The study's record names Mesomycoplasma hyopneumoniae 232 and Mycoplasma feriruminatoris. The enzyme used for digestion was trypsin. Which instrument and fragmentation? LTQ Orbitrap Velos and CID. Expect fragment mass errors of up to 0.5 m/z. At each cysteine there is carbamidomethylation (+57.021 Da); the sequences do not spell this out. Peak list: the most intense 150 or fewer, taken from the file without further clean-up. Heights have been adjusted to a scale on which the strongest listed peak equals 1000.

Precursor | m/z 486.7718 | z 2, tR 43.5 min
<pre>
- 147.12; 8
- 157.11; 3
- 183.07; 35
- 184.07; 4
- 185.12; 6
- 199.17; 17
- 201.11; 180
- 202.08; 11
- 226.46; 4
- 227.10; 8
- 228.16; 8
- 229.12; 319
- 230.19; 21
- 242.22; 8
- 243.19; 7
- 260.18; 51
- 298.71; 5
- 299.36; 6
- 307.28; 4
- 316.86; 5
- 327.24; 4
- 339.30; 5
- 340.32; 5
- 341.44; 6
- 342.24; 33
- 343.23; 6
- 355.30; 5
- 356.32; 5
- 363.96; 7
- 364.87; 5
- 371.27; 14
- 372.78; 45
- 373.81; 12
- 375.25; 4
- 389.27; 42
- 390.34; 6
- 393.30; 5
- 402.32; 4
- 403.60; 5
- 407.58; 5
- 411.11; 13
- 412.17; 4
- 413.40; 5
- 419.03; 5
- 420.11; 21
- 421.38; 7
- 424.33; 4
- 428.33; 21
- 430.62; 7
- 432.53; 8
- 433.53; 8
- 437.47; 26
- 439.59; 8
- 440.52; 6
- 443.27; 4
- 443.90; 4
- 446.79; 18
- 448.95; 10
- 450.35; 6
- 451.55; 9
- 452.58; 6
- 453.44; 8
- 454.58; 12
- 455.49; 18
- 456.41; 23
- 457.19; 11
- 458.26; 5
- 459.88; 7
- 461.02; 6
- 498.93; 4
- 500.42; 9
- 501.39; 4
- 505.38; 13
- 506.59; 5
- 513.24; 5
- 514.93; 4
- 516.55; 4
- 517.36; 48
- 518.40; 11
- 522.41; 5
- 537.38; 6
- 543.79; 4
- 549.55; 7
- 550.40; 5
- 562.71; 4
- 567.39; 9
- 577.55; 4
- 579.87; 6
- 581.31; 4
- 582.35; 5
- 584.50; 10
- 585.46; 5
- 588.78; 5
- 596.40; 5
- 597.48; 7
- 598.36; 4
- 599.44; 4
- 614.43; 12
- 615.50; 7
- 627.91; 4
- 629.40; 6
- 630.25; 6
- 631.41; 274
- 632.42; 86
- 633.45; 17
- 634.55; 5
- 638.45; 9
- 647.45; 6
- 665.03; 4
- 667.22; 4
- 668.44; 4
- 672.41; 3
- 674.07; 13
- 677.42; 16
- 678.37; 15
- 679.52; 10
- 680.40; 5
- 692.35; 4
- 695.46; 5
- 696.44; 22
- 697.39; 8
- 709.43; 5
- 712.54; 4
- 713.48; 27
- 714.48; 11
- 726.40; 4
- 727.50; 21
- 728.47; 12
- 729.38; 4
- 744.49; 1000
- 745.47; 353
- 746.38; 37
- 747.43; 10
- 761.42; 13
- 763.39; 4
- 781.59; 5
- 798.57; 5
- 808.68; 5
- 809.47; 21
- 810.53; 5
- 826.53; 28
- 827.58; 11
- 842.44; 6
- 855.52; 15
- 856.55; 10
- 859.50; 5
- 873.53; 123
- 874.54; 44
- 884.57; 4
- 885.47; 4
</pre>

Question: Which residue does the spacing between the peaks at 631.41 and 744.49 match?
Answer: The two peaks differ by 113.08; this matches leucine or isoleucine (L/I), residue mass 113.08.

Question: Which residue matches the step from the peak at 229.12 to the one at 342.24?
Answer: A gap of 113.12 fits leucine or isoleucine (L/I), residue mass 113.08.

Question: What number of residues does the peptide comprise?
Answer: Length: 8 residues.

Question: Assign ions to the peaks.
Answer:
ion	m/z
y2	260.18
y3	389.27
y4	517.36
y5	631.41
y6	744.49
y6^2+	372.78
y7	873.53
y7^2+	437.47
b2	229.12
b3	342.24
b4	456.41
b6	713.48
b7	826.53
y6-NH3	727.50
b6-NH3	696.44
b7-NH3	809.47
a2	201.11
y3 isotope	390.34
y4 isotope	518.40
y5 isotope	632.42
b6-NH3 isotope	697.39
b6 isotope	714.48
y6-NH3 isotope	728.47
y6 isotope	745.47
b7-NH3 isotope	810.53
b7 isotope	827.58
y7 isotope	874.54

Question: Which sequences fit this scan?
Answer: VELNQELK
Chance of being right: 0.99
Competing matches: none

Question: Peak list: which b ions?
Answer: b2, b3, b4, b6 and b7.

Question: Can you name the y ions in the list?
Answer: y2, y3, y4, y5, y6 and y7.